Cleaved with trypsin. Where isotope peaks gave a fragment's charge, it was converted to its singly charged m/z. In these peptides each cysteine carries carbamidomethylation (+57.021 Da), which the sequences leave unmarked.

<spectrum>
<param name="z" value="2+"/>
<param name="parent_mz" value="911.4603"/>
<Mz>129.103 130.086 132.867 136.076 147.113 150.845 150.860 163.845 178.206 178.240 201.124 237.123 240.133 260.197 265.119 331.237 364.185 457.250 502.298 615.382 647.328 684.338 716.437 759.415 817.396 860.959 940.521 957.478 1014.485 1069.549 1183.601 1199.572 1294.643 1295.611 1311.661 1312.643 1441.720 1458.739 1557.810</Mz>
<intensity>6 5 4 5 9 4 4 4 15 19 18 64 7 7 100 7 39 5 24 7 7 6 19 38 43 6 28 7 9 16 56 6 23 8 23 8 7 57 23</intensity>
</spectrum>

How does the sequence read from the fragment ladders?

The precursor ion (m/z 911.4603, charge 2+) has a neutral mass of 1820.906 Da.

The y ladder begins at 19.018 (water plus a proton) and is read from the C-terminus:
y1 147.113: +128.095 = K
y2 260.197: +113.084 = L/I
y3 331.237: +71.040 = A
y5 502.298: +171.061 = perhaps G + N (order unknown)
y6 615.382: +113.084 = L/I
y7 716.437: +101.055 = T
y9 940.521: +224.084 = perhaps H + S (order unknown)
y10 1069.549: +129.028 = E
y11 1183.601: +114.052 = N
y12 1311.661: +128.060 = Q
y13 1458.739: +147.078 = F
y14 1557.810: +99.071 = V
Subtracting the last y ion from MH+: 264.10 = perhaps T + Y (order unknown)

Stepping through the b ions from the N-terminus, beginning from a proton (1.007):
b2 265.119: +264.112 = perhaps T + Y (order unknown)
b3 364.185: +99.066 = V

Putting the steps together: [264.112 Da]VFQNE[224.084 Da]TL[171.061 Da]ALK. This is not a full sequence. I and L are not distinguished.

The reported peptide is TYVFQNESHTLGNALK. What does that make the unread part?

- TY: calculated 264.111, observed 264.112
- SH: calculated 224.091, observed 224.084
- GN: calculated 171.064, observed 171.061
The whole peptide comes to 1820.906 Da, against 1820.906 measured.

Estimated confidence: 0.99
Labelled peaks:
129.103,y1-H2O
130.086,y1-NH3
136.076,imm Y
147.113,y1
237.123,a2
260.197,y2
265.119,b2
331.237,y3
364.185,b3
502.298,y5
615.382,y6
647.328,y12-H2O(2+)
716.437,y7
940.521,y9
1069.549,y10
1183.601,y11
1294.643,y12-NH3
1311.661,y12
1441.720,y13-NH3
1458.739,y13
1557.810,y14